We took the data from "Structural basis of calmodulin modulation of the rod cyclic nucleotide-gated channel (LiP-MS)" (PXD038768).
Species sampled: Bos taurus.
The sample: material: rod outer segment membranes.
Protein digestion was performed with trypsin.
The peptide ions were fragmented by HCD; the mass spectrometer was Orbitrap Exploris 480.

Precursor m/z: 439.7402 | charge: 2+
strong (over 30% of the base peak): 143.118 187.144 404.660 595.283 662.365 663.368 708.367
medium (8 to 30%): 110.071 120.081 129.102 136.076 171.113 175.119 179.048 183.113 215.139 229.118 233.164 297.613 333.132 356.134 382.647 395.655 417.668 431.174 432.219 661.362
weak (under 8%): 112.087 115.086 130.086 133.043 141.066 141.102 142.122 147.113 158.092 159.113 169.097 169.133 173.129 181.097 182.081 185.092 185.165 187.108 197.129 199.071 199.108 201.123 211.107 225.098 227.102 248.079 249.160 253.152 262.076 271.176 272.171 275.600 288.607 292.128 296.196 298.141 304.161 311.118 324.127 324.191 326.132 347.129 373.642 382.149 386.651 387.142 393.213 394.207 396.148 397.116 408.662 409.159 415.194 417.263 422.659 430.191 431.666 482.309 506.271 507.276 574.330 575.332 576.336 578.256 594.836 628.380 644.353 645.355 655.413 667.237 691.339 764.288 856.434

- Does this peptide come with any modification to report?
  Negative.

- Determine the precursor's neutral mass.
  Multiplying (m/z − 1.00728) by 2 gives a neutral mass of 877.466 Da.

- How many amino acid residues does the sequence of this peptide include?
  It contains 7 residues.

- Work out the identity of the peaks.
  y1: 175.119
y2: 304.161
y3: 432.219
y4: 595.283
y5: 708.367
b2: 171.113
y1-NH3: 158.092
y3-NH3: 415.194
y4-NH3: 578.256
y5-NH3: 691.339
a2: 143.118
immonium R-NH3: 112.087
immonium Y: 136.076

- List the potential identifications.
  - AVLYQER - 0.98

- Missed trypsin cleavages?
  No site was missed.

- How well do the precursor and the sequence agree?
  A theoretical m/z of 439.7402 puts the error at +0.1 ppm.